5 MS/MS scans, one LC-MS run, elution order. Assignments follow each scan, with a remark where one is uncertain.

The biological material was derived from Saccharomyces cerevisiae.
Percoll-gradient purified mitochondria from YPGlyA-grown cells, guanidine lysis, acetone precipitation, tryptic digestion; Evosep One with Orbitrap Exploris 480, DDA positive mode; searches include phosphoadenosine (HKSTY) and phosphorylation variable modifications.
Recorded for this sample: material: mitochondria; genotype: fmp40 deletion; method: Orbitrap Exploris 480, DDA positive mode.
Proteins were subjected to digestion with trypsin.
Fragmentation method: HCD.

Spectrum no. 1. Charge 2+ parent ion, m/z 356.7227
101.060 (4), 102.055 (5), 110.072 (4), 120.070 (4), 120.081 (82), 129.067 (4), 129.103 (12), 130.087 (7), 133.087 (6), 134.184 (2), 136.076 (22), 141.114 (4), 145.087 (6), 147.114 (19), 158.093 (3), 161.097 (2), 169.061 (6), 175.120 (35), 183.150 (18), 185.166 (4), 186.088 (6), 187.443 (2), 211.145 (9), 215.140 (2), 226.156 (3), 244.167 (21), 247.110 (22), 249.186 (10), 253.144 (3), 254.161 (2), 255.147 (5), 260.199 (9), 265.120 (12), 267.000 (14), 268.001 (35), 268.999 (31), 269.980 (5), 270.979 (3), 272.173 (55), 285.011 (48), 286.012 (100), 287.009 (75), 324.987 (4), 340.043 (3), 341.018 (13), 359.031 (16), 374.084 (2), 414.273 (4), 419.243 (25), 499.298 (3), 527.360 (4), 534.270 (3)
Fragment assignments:
147.114,y1 +K
244.167,y2 +P
414.273,y4 +GL
527.360,y5 +I
186.088,b2 +GQ
129.103,y1-H2O
130.087,y1-NH3
226.156,y2-H2O
169.061,b2-NH3
158.093,a2
Assignment: GQIGLPK
Conf.: weak
Runners-up: nothing close

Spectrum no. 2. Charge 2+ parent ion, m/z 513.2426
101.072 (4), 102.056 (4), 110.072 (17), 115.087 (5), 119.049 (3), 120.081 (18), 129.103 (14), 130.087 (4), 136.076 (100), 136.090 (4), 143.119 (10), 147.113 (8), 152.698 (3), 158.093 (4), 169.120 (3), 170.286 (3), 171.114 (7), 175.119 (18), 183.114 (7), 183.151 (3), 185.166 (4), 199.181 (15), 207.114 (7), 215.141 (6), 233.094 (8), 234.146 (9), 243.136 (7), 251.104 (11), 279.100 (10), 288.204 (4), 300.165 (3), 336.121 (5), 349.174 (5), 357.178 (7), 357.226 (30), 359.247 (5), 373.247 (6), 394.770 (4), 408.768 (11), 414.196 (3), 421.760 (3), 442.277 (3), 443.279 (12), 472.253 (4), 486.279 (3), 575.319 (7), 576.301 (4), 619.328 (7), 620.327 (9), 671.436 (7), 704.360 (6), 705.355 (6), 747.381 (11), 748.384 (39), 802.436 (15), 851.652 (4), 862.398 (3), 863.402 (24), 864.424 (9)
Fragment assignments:
175.119,y1 +R
288.204,y2 +L
359.247,y3 +A
619.328,y5 +EM
862.398,y7 +EN
158.093,y1-NH3
102.056,immonium E
136.076,immonium Y
Assignment: YENEMALR
Conf.: moderate
Runners-up: nothing close

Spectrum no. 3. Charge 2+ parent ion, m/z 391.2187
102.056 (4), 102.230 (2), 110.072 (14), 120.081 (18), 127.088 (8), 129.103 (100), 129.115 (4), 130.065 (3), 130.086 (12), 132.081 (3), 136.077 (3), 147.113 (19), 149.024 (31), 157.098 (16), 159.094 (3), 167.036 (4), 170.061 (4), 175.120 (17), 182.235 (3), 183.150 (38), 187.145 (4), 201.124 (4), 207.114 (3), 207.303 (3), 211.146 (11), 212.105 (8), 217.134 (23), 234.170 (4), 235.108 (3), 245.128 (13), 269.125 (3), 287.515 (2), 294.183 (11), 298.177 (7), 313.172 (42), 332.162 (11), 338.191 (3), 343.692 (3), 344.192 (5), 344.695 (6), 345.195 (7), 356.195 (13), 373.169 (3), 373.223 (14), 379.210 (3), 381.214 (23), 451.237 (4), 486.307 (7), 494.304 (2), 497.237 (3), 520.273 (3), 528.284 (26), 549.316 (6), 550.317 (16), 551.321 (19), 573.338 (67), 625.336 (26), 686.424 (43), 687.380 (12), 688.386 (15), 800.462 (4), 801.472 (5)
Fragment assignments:
147.113,y1 +K
294.183,y2 +F
381.214,y3 +S
528.284,y4 +F
625.336,y5 +P
313.172,y5++
157.098,b2 +GV
130.086,y1-NH3
129.103,a2
332.162,int PFS
120.081,immonium F
Assignment: GVPFSFK
Conf.: strong
Runners-up: nothing close
Mass error: +7.4 ppm; Intensity explained: 38%; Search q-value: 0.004; Organism: Saccharomyces cerevisiae; Order not fixed by the main ion series: G1-V2

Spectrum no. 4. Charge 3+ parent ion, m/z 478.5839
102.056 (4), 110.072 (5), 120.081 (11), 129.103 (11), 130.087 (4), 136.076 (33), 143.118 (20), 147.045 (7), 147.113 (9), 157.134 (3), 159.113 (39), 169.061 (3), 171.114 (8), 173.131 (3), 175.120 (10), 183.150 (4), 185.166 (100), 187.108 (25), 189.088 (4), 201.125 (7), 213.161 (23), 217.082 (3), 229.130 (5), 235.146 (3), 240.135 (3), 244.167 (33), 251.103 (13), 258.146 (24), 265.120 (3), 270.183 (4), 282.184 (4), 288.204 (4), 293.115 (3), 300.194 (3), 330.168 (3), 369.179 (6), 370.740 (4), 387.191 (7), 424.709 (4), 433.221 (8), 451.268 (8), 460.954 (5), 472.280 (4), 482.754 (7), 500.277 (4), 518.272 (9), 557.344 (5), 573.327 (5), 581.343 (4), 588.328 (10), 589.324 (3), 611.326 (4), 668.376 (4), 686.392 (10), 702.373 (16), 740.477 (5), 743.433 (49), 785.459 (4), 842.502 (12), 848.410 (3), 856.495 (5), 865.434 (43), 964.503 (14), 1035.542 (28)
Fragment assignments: nothing assigned
Assignment: unidentified
Part of the spectrum fits: VLSVAVYNHYLR, charge 3, m/z 478.60; its peaks: y1 175.120, b2 213.161, y2 288.204, b3 300.194, y3 451.268, y4 588.328, y5 702.373, y6 865.434, y7 964.503, y8 1035.542

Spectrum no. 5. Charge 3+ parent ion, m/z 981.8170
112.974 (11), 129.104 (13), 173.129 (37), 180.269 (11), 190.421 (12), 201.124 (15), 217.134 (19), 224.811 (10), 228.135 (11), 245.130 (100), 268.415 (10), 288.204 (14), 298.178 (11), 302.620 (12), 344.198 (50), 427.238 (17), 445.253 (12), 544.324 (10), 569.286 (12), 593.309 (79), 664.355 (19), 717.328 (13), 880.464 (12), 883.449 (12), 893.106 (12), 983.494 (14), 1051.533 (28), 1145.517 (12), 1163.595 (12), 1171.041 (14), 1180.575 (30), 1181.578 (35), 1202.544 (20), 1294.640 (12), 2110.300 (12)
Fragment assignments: nothing assigned
Assignment: unknown